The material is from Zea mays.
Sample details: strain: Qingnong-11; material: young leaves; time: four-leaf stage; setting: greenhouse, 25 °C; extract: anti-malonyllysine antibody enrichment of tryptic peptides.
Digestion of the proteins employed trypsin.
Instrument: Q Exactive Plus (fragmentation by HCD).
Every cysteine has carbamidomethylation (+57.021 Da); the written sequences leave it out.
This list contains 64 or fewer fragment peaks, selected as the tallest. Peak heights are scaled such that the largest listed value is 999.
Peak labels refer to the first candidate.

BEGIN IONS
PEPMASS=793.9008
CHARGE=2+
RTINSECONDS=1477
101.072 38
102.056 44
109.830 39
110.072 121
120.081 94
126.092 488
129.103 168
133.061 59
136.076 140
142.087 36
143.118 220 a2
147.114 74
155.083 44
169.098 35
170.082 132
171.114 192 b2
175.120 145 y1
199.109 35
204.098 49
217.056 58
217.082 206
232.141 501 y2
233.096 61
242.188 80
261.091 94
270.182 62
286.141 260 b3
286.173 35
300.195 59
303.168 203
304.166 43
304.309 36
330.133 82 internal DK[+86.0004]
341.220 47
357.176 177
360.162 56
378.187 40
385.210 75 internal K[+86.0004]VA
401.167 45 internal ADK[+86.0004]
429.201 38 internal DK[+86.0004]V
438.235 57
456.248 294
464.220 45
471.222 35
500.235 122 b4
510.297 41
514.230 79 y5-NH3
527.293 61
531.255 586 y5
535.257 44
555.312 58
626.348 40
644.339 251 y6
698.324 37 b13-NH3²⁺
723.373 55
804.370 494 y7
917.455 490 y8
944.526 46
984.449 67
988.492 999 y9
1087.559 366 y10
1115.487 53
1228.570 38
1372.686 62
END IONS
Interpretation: VADK[+86.0004]VALCLPSDGR 0.99
Formula: C66H111N19O24S | Calculated monoisotopic mass: 1585.7770 Da | Precursor mass error: +6.3 ppm | Bonds covered: 10 of 13 | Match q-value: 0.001 | Observed mass: 1585.787 Da | Order not fixed by the main ion series: V1-A2, P10-D12